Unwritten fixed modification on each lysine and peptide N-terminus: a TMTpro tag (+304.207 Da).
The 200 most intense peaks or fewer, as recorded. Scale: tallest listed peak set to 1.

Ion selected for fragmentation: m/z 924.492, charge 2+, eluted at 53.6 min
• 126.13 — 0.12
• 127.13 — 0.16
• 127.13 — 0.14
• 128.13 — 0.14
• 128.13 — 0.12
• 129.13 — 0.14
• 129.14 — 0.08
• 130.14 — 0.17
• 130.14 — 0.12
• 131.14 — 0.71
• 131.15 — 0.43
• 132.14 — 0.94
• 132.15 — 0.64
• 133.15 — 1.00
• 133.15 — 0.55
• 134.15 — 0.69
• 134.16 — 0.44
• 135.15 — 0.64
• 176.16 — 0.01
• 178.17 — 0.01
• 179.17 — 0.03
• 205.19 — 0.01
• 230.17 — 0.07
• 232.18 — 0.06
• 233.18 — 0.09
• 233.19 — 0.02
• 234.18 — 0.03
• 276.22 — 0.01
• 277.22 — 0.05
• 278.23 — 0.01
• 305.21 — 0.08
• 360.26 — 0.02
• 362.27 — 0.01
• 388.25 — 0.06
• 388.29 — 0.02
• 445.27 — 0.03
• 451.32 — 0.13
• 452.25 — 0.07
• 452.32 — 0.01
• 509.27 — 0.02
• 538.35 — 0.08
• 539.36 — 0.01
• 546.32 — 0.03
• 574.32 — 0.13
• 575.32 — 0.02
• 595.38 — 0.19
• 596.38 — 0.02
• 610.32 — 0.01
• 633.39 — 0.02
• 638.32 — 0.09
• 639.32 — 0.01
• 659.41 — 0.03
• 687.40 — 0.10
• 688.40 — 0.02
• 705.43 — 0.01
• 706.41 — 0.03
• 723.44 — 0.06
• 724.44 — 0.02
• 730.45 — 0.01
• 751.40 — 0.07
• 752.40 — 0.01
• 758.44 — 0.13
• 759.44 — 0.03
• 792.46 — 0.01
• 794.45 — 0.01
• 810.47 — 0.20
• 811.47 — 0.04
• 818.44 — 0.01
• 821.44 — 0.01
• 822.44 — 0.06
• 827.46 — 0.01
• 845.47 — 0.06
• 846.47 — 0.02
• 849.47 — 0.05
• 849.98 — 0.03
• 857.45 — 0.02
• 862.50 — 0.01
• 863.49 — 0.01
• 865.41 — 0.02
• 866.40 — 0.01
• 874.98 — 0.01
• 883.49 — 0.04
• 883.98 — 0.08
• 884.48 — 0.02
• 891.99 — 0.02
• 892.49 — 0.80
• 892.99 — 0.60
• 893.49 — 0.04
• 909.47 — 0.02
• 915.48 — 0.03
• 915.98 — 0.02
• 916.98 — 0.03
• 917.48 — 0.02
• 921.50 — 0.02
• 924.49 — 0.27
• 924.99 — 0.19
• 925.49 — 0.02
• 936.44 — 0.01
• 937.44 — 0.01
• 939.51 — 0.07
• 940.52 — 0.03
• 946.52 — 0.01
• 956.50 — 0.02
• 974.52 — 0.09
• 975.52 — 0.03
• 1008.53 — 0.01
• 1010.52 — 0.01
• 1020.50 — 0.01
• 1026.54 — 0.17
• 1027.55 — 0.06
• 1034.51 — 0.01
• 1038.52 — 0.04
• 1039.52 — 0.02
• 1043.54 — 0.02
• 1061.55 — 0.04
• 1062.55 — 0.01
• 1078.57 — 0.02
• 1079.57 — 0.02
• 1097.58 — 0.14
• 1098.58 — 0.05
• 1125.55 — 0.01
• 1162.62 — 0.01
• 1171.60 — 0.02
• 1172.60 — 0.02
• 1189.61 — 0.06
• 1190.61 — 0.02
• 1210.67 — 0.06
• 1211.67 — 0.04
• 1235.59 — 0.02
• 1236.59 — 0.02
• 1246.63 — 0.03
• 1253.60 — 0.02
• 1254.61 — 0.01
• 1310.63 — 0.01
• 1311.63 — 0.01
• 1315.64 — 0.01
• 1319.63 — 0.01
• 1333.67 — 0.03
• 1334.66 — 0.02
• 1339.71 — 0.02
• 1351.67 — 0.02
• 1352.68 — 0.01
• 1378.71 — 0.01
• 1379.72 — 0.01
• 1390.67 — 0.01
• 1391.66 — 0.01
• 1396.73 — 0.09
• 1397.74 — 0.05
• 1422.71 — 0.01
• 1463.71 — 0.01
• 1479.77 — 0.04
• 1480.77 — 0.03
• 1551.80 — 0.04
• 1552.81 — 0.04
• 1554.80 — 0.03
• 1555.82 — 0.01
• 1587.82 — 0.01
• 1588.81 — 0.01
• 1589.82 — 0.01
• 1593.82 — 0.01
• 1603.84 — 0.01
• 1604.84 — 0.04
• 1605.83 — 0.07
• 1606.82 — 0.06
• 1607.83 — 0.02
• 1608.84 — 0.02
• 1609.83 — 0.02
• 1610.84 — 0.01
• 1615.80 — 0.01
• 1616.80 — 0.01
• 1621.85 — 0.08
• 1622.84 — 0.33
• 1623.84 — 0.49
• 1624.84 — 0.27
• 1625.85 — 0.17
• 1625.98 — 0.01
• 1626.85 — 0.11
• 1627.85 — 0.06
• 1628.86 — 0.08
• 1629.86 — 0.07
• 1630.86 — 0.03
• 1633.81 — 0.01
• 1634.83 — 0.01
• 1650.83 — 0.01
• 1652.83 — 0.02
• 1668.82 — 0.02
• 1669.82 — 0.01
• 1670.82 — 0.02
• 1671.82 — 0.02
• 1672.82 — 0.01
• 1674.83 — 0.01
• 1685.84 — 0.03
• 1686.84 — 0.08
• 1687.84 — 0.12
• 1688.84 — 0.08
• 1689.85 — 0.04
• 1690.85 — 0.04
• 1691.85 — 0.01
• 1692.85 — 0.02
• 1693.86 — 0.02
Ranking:
1. M(+15.99)GELASESQGSK (prob. 99%)
Calculated monoisotopic mass: 1846.9592 Da
Backbone bonds with an ion: 11 of 11
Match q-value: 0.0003
From protein: BAR/IMD domain-containing adapter protein 2 (Baiap2, Q8BKX1)
Residues the ladder does not order: none
Fragment ions: reporter ion 126.13 | reporter ion 127.13 | reporter ion 127.13 | reporter ion 128.13 | reporter ion 128.13 | reporter ion 129.13 | reporter ion 129.14 | reporter ion 130.14 | reporter ion 130.14 | reporter ion 131.14 | reporter ion 131.15 | reporter ion 132.14 | reporter ion 132.15 | reporter ion 133.15 | reporter ion 133.15 | reporter ion 134.15 | reporter ion 134.16 | reporter ion 135.15 | cleaved tag 305.21 | b2-CH4SO 445.27 | y1 451.32 | b1 452.25 | y1 isotope 452.32 | b2 509.27 | y2 538.35 | y2 isotope 539.36 | b3-CH4SO 574.32 | b3-CH4SO isotope 575.32 | y3 595.38 | y3 isotope 596.38 | a3 610.32 | b3 638.32 | b3 isotope 639.32 | b4-CH4SO 687.40 | b4-CH4SO isotope 688.40 | y4-H2O 705.43 | y4-NH3 706.41 | y4 723.44 | y4 isotope 724.44 | b4 751.40 | b4 isotope 752.40 | b5-CH4SO 758.44 | b5-CH4SO isotope 759.44 | y5-H2O 792.46 | a5 794.45 | y5 810.47 | y5 isotope 811.47 | b5 822.44 | b6-CH4SO 845.47 | b6-CH4SO isotope 846.47 | precursor-CH4SO 2+ 892.49 | precursor-CH4SO 2+ isotope 892.99 | precursor-CH4SO 2+ 2nd isotope 893.49 | b6 909.47 | precursor-H2O 2+ 915.48 | precursor-H2O 2+ isotope 915.98 | y6-H2O 921.50 | precursor 2+ 924.49 | precursor 2+ isotope 924.99 | precursor 2+ 2nd isotope 925.49 | y6 939.51 | y6 isotope 940.52 | b7-CH4SO 974.52 | b7-CH4SO isotope 975.52 | y7-H2O 1008.53 | a7 1010.52 | b7-H2O 1020.50 | y7 1026.54 | y7 isotope 1027.55 | b7 1038.52 | b7 isotope 1039.52 | b8-CH4SO 1061.55 | b8-CH4SO isotope 1062.55 | y8 1097.58 | y8 isotope 1098.58 | b8 1125.55 | b9-CH4SO 1189.61 | b9-CH4SO isotope 1190.61 | y9 1210.67 | y9 isotope 1211.67 | b9-H2O 1235.59 | b9-H2O isotope 1236.59 | b10-CH4SO 1246.63 | b9 1253.60 | b9 isotope 1254.61 | b10 1310.63 | b10 isotope 1311.63 | b11-CH4SO 1333.67 | b11-CH4SO isotope 1334.66 | y10 1339.71 | y11-H2O 1378.71 | y11-H2O isotope 1379.72 | y11 1396.73 | y11 isotope 1397.74

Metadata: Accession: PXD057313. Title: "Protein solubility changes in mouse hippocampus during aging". Taxon: Mus musculus. Hippocampal tissue fractions run on short gels, in-gel trypsin digestion, TMT18-plex labelling, pooled, basic pH RP fractionation, nano C18 90 min gradient LC-MS/MS on Orbitrap Exploris 480, data-dependent HCD. Sample details: run type: fraction series; material: hippocampus; fraction: 40. Protease for the digest: trypsin. Data were collected with HCD fragmentation on Orbitrap Exploris 480.